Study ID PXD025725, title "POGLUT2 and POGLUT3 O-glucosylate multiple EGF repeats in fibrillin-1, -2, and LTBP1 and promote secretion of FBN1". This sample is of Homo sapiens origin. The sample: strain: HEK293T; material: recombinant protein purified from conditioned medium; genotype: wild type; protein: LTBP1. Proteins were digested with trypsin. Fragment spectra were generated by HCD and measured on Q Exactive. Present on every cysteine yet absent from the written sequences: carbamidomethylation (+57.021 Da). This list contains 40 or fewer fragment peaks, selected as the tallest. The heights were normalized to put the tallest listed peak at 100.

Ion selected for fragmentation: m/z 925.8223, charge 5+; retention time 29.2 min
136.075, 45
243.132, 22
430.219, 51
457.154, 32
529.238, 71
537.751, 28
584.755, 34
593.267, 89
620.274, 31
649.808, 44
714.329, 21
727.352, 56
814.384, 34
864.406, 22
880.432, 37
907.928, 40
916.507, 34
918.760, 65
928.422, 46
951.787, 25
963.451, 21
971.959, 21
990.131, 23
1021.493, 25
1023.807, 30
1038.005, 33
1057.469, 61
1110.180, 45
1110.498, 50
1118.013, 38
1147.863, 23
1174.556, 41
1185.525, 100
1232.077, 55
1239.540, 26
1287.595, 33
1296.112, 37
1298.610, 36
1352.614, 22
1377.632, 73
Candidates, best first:
  CIRPAESNEQIEETDVYQDLCWEHLSDEYVCSRPLVGK, probability 0.99
Formula: C197H302N54O69S3 | Calculated mass: 4624.0945 Da | Mass error: -4.2 ppm | Intensity explained: 78% | Backbone bonds with an ion: 19 of 37 | Protein's organism: Homo sapiens | Observed mass: 4624.075 Da
Peak identities: [(1185.525, "b10"), (593.267, "b10(2+)"), (1377.632, "y22(2+)"), (529.238, "b9(2+)"), (918.760, "y22(3+)"), (1057.469, "b9"), (727.352, "b6"), (1232.077, "y20(2+)"), (430.219, "b3"), (928.422, "b8"), (136.075, "imm Y"), (649.808, "b11(2+)"), (1174.556, "y19(2+)"), (1118.013, "y18(2+)"), (1296.112, "y21(2+)"), (880.432, "y15(2+)"), (1298.610, "b11"), (814.384, "b7"), (916.507, "y8"), (584.755, "b10-17(2+)"), (1038.005, "y17(2+)"), (1287.595, "y21-17(2+)"), (1023.807, "y25(3+)"), (951.787, "y23(3+)"), (990.131, "y24(3+)"), (243.132, "internal IE"), (864.406, "y21(3+)"), (714.329, "b12(2+)")]